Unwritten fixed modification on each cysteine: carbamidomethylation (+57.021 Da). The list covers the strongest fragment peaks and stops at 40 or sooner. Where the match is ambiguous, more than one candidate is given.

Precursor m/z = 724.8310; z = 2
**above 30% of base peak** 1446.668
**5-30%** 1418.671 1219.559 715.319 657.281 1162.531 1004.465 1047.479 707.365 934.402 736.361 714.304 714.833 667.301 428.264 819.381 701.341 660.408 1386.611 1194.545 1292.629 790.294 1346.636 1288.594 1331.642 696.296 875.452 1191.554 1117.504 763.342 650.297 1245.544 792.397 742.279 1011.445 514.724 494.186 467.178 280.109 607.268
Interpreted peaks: y7 at 657.281 | y8 +G at 714.304 | b3 +KIW at 428.264 | b6 +CFG at 792.397 | b8 +PD at 1004.465 | b10 +GT at 1162.531 | b11 +G at 1219.559 | y8-H2O at 696.296 | b12-NH3++ at 650.297 | a11 at 1191.554 | internal WCF at 494.186 | internal IWCF at 607.268
Candidates, best first: {"KIWCFGPDGTGPN": "firm, 99%"}
Formula: C65H93N17O19S | Calculated monoisotopic mass: 1447.6554 Da | Explained intensity: 27% | Bonds covered: 6 of 12 | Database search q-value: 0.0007 | Species: Mus musculus | Measured neutral mass: 1447.647 Da | Order not shown by the fragments: K1-W3, C4-F5, P7-D8, G9-T10, P12-N13

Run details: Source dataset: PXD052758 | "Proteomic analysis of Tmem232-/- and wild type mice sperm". The biological material was derived from Mus musculus. Sample conditions: material: sperm from caudal epididymis; time: 8 weeks old; multiplexed genotypes: Tmem232 knockout and wild type. Peptides were produced with trypsin as the protease. Spectra were acquired on timsTOF Pro. Multiply charged fragments may be listed at their singly charged m/z, since the data were charge-deconvoluted.